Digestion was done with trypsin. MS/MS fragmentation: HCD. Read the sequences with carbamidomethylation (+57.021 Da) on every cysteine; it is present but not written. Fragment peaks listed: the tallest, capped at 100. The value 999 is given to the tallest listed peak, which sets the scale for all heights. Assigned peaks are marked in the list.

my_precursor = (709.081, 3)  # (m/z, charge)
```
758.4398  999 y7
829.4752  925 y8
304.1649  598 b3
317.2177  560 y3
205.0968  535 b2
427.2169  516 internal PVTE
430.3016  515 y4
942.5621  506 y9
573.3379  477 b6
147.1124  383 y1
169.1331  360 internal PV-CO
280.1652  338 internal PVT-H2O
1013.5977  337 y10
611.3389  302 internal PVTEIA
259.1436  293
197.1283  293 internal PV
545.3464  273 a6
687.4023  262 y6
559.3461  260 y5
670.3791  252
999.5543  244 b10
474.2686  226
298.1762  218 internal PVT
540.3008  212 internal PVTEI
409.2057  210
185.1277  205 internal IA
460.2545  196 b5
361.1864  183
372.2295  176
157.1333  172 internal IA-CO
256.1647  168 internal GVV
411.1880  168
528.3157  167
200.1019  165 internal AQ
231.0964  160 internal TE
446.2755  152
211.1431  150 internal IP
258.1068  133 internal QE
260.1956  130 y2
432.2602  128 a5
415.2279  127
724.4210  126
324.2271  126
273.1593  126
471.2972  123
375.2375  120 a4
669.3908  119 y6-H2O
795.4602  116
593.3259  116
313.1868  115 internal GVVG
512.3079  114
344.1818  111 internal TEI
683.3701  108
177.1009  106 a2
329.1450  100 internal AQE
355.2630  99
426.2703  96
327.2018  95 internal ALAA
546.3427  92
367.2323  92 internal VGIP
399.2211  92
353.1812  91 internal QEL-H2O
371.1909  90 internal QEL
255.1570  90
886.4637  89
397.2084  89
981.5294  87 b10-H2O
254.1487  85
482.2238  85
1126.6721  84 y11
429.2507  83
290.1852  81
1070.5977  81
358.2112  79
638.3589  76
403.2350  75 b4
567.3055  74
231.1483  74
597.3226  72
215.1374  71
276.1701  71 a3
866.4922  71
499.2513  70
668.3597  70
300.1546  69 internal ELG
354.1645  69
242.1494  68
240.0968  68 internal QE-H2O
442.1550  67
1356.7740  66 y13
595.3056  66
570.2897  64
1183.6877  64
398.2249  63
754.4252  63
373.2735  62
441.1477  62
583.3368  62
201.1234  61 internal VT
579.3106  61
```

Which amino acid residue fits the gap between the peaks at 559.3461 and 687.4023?
They sit 128.0562 apart, and that matches glutamine (Q) (residue mass 128.0586).

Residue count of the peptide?
21 residues in total.

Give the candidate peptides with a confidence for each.
FGVVGIPVTEIALAAQELGIK, 0.99

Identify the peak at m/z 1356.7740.
The peak at m/z 1356.7740 belongs to y13, i.e. the last 13 residues (TEIALAAQELGIK), charge 1+.

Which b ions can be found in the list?
b2, b3, b4, b5, b6 and b10.